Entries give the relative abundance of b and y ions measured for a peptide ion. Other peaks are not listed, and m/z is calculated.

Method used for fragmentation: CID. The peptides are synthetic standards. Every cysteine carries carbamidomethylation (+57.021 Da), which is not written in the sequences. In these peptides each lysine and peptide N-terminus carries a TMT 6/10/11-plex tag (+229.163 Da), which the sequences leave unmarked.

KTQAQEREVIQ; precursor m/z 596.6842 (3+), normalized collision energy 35
260.160 : 6 [y2]
294.218 : 8 [b1 2+]
322.690 : 3 [y5 2+]
344.742 : 8 [b2 2+]
387.211 : 6 [y6 2+]
408.771 : 18 [b3 2+]
444.289 : 9 [b4 2+]
451.241 : 2 [y7 2+]
486.759 : 3 [y8 2+]
488.271 : 2 [y4]
508.319 : 27 [b5 2+]
550.788 : 3 [y9 2+]
572.840 : 23 [b6 2+]
644.373 : 14 [y5]
650.891 : 5 [b7 2+]
688.476 : 2 [b2]
715.412 : 38 [b8 2+]
764.946 : 88 [b9 2+]
773.415 : 5 [y6]
816.534 : 100 [b3]
821.488 : 84 [b10 2+]
887.571 : 2 [b4]
901.474 : 6 [y7]
972.511 : 11 [y8]
1015.630 : 1 [b5]
1100.569 : 2 [y9]
1144.673 : 1 [b6]
1201.617 : 5 [y10]

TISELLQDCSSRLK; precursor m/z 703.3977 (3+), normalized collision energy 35
331.218 : 7 [b1]
366.750 : 2 [y4 2+]
376.276 : 16 [y1]
410.266 : 2 [y5 2+]
444.302 : 8 [b2]
489.360 : 21 [y2]
490.281 : 100 [y6 2+]
531.334 : 6 [b3]
547.795 : 5 [y7 2+]
611.824 : 8 [y8 2+]
660.377 : 21 [b4]
668.366 : 13 [y9 2+]
724.908 : 18 [y10 2+]
773.461 : 23 [b5]
789.430 : 7 [y11 2+]
810.417 : 15 [b12 2+]
819.525 : 3 [y5]
832.946 : 29 [y12 2+]
866.959 : 9 [b13 2+]
886.545 : 16 [b6]
889.488 : 16 [y13 2+]
979.556 : 5 [y6]
1014.603 : 6 [b7]
1094.583 : 3 [y7]
1129.630 : 37 [b8]
1222.641 : 4 [y8]
1289.661 : 1 [b9]
1335.725 : 2 [y9]

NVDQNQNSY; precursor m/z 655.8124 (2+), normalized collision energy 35
269.113 : 27 [y2]
344.213 : 13 [b1]
383.156 : 27 [y3]
443.282 : 53 [b2]
511.215 : 13 [y4]
558.308 : 27 [b3]
625.258 : 53 [y5]
686.367 : 80 [b4]
753.316 : 7 [y6]
800.410 : 40 [b5]
868.343 : 27 [y7]
928.469 : 100 [b6]
1042.511 : 67 [b7]
1129.544 : 7 [b8]

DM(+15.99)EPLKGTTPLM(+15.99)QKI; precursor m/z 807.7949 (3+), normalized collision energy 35
594.839 : 67 [b6 2+]
621.275 : 33 [b3]
724.397 : 67 [b9 2+]
901.055 : 100 [y12 2+]
974.591 : 100 [y6]

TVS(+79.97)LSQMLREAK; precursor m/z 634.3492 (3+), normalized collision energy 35
331.218 : 2 [b1]
366.732 : 2 [y4 2+]
376.276 : 9 [y1]
423.274 : 2 [y5 2+]
430.286 : 3 [b2]
447.313 : 4 [y2]
488.794 : 6 [y6 2+]
552.823 : 7 [y7 2+]
576.355 : 12 [y3]
596.339 : 100 [y8 2+]
597.285 : 7 [b3]
652.882 : 34 [y9 2+]
663.346 : 3 [b9 2+]
710.369 : 1 [b4]
727.867 : 3 [b10 2+]
732.457 : 1 [y4]
736.381 : 6 [y10 2+]
763.386 : 2 [b11 2+]
785.915 : 1 [y11 2+]
797.401 : 1 [b5]
845.541 : 2 [y5]
925.459 : 2 [b6]
1056.500 : 1 [b7]

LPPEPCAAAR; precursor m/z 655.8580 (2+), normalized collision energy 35
323.160 : 1 [y6 2+]
343.254 : 37 [b1]
388.230 : 1 [y4]
436.208 : 2 [y8 2+]
440.307 : 2 [b2]
484.735 : 37 [y9 2+]
645.314 : 19 [y6]
666.402 : 10 [b4]
774.356 : 2 [y7]
871.409 : 7 [y8]
968.462 : 100 [y9]
1065.560 : 1 [b8]
1136.597 : 3 [b9]

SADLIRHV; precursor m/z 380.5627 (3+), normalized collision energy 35
118.086 : 3 [y1]
255.145 : 3 [y2]
262.669 : 7 [y4 2+]
319.211 : 82 [y5 2+]
388.239 : 4 [b2]
411.246 : 26 [y3]
412.243 : 6 [y7 2+]
443.271 : 28 [b6 2+]
503.266 : 73 [b3]
511.801 : 100 [b7 2+]
524.330 : 19 [y4]
616.350 : 15 [b4]
637.414 : 2 [y5]
729.434 : 1 [b5]

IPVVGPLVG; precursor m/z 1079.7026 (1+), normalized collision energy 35
343.254 : 21 [b1]
385.245 : 3 [y4]
440.307 : 4 [b2]
442.266 : 4 [y5]
539.375 : 39 [b3]
541.334 : 9 [y6]
638.444 : 64 [b4]
695.465 : 38 [b5]
737.456 : 85 [y8]
792.518 : 2 [b6]
905.602 : 30 [b7]
1004.671 : 100 [b8]

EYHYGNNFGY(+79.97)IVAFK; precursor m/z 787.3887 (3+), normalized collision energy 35
330.171 : 2 [b3 2+]
359.213 : 8 [b1]
376.276 : 47 [y1]
411.703 : 3 [b4 2+]
497.235 : 4 [b6 2+]
522.276 : 7 [b2]
523.344 : 50 [y2]
525.285 : 4 [y6 2+]
553.796 : 6 [y7 2+]
554.256 : 16 [b7 2+]
594.381 : 75 [y3]
627.330 : 3 [y8 2+]
627.791 : 35 [b8 2+]
656.301 : 28 [b9 2+]
659.335 : 16 [b3]
684.352 : 9 [y9 2+]
693.450 : 61 [y4]
741.373 : 7 [y10 2+]
769.884 : 58 [y11 2+]
777.816 : 63 [b10 2+]
806.534 : 20 [y5]
822.398 : 4 [b4]
834.358 : 100 [b11 2+]
851.416 : 6 [y12 2+]
879.420 : 7 [b5]
883.893 : 31 [b12 2+]
919.411 : 73 [b13 2+]
992.945 : 4 [b14 2+]
993.463 : 15 [b6]
1001.477 : 1 [y14 2+]
1049.563 : 7 [y6]
1106.585 : 13 [y7]
1107.506 : 14 [b7]
1253.653 : 3 [y8]
1254.574 : 5 [b8]
1311.596 : 1 [b9]

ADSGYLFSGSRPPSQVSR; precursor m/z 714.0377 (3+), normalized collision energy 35
245.143 : 2 [y4 2+]
262.151 : 2 [y2]
301.207 : 8 [b1]
337.185 : 1 [y6 2+]
361.219 : 1 [y3]
385.711 : 15 [y7 2+]
416.234 : 38 [b2]
463.762 : 2 [y8 2+]
489.278 : 16 [y4]
503.266 : 6 [b3]
507.278 : 2 [y9 2+]
535.789 : 8 [y10 2+]
560.288 : 18 [b4]
576.310 : 6 [y5]
579.305 : 5 [y11 2+]
652.839 : 5 [y12 2+]
673.363 : 13 [y6]
723.351 : 32 [b5]
734.375 : 2 [b12 2+]
770.416 : 100 [y7]
782.901 : 2 [b13 2+]
790.913 : 9 [y14 2+]
819.423 : 10 [y15 2+]
826.418 : 11 [b14 2+]
836.435 : 46 [b6]
862.939 : 59 [y16 2+]
890.447 : 18 [b15 2+]
920.453 : 23 [y17 2+]
926.517 : 6 [y8]
939.981 : 13 [b16 2+]
983.504 : 55 [b7]
1070.570 : 8 [y10]
1127.557 : 3 [b9]
1214.589 : 3 [b10]
1370.690 : 1 [b11]